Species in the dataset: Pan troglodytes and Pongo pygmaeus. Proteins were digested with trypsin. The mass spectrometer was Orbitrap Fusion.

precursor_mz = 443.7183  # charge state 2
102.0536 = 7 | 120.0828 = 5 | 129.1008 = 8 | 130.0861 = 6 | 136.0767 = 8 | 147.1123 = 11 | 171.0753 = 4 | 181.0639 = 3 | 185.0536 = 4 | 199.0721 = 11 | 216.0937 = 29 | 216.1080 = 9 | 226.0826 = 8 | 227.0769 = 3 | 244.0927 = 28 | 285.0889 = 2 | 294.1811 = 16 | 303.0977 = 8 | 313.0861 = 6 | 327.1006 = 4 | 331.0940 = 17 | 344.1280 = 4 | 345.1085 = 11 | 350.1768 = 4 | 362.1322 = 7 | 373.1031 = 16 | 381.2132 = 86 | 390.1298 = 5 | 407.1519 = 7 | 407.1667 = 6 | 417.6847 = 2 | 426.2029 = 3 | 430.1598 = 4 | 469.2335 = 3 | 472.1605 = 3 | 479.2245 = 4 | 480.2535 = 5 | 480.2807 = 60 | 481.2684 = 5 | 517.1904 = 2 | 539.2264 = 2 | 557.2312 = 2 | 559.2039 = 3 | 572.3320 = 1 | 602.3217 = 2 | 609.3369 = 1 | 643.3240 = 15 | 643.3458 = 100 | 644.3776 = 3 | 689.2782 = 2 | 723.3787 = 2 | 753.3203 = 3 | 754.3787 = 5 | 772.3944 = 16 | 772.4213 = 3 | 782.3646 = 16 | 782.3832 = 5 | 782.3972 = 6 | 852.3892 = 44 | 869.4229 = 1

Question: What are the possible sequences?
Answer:
- NEYVSFK (confidence 99%)

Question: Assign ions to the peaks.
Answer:
- 147.1123: y1 +K
- 294.1811: y2 +F
- 381.2132: y3 +S
- 480.2807: y4 +V
- 643.3458: y5 +Y
- 772.3944: y6 +E
- 244.0927: b2 +NE
- 407.1519: b3 +Y
- 129.1008: y1-H2O
- 130.0861: y1-NH3
- 754.3787: y6-H2O
- 226.0826: b2-H2O
- 390.1298: b3-NH3
- 102.0536: imm. E
- 120.0828: imm. F
- 136.0767: imm. Y

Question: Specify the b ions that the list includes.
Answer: b2 and b3.

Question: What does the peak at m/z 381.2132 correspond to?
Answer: At m/z 381.2132 the ion is y3, which denotes the last 3 residues (SFK), charge 1+.

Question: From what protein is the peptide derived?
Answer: Glutathione peroxidase (GPX5, A0A2I3S834, Pan troglodytes), residues 51 to 57.